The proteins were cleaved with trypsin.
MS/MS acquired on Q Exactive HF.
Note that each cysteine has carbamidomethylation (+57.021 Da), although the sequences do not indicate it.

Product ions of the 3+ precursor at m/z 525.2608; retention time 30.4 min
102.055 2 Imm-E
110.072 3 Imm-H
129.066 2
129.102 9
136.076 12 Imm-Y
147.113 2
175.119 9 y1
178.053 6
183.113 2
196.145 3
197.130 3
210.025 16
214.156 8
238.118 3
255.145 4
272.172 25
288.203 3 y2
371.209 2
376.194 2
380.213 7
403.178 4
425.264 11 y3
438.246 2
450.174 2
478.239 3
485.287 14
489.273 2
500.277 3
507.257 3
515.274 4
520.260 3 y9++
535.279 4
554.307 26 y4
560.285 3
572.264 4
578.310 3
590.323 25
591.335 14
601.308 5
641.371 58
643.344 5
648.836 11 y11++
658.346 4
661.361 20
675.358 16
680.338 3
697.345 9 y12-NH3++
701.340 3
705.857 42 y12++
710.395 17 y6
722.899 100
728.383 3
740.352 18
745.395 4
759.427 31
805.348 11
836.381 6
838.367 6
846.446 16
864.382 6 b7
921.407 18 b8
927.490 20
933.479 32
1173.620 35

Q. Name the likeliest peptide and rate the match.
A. YNTRAEEGVEHLR
Confidence: firm

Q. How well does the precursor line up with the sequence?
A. Theoretical m/z 525.2621; mass error -2.5 ppm.

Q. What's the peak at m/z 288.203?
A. The ion y2 gives the peak at m/z 288.203; it corresponds to the last 2 residues (LR), charge 1+.

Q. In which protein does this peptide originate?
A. AAA+ ATPase domain-containing protein (CHLRE_13g568400v5, A0A2K3CZG9), residues 32 to 44.

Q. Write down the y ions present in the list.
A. y1, y2, y3, y4, y6, y9, y11 and y12.